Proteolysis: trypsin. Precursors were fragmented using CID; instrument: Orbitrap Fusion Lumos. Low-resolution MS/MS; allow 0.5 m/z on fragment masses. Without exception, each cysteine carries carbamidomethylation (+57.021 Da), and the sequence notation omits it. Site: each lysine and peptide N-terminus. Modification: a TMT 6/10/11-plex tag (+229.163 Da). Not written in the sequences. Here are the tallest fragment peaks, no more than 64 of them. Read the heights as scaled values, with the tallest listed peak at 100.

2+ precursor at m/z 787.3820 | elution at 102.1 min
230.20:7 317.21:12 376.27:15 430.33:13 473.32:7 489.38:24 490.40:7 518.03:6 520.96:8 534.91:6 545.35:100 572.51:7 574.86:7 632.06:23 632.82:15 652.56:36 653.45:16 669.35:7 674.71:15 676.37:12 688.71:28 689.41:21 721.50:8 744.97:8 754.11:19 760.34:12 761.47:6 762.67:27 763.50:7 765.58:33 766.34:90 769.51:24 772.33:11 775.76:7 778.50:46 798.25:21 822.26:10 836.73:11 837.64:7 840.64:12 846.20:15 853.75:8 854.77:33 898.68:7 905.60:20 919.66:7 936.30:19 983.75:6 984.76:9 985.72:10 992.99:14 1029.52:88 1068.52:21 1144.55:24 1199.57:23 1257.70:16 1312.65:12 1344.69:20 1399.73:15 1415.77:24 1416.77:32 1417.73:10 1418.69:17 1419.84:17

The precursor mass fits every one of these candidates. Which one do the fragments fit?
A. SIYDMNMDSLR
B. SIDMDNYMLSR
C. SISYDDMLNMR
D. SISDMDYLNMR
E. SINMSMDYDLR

B
How many b and y ions does each candidate match? 8 for A, 15 for B, 6 for C, 8 for D and 7 for E.

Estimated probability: 99%
Annotated peaks: 669.35: y5; 1029.52: y8; 1144.55: y9; 1257.70: y10; 317.21: b1; 430.33: b2; 545.35: b3; 676.37: b4; 905.60: b6; 1068.52: b7; 1199.57: b8; 1312.65: b9; 1399.73: b10; 489.38: y4-NH3; 778.50: precursor-H2O²⁺; 490.40: y4-NH3 M+1